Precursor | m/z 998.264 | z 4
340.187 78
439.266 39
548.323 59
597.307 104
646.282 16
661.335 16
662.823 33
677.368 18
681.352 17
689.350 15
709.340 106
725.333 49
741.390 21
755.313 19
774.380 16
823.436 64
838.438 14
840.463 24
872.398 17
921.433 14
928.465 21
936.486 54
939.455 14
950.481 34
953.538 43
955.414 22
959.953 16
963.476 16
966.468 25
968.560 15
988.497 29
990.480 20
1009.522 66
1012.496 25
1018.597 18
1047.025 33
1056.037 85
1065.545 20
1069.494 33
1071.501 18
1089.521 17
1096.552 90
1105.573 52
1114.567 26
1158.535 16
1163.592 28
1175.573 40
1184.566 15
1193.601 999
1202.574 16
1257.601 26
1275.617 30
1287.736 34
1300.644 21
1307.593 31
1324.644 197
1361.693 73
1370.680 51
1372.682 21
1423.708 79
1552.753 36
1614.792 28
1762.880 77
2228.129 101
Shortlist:
* LNTVNQAVITEDGSGKVESVSVPLEVMPSGQFEPLYR (prob. 90%)
Elemental formula: C175H281N45O59S
Bonds covered: 14 of 36
Peak identities:
int(PLE) 340.187
y4 548.323
y10²⁺ 597.307
int(PSGQFE) 646.282
y11²⁺ 662.823
y5 677.368
b7 741.390
b8-NH3 823.436
b8 840.463
b18²⁺ 928.465
y26³⁺ 936.486
b9 953.538
b19-NH3²⁺ 963.476
y17-NH3²⁺ 966.468
y8 1009.522
b21-H2O²⁺ 1056.037
y9 1096.552
b22-H2O²⁺ 1105.573
b22²⁺ 1114.567
y10-H2O 1175.573
y10 1193.601
y11-NH3 1307.593
y11 1324.644
y12 1423.708
y13 1552.753
y15 1762.880
b22 2228.129

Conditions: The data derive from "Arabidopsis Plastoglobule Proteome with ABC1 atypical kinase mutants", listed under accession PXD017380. Taxon: Arabidopsis thaliana. Conditions of this sample: strain: Col-0; time: 2.5 weeks growth; medium: soil, 16 hour photoperiod. The digesting enzyme was trypsin. The peptides were measured on Q Exactive.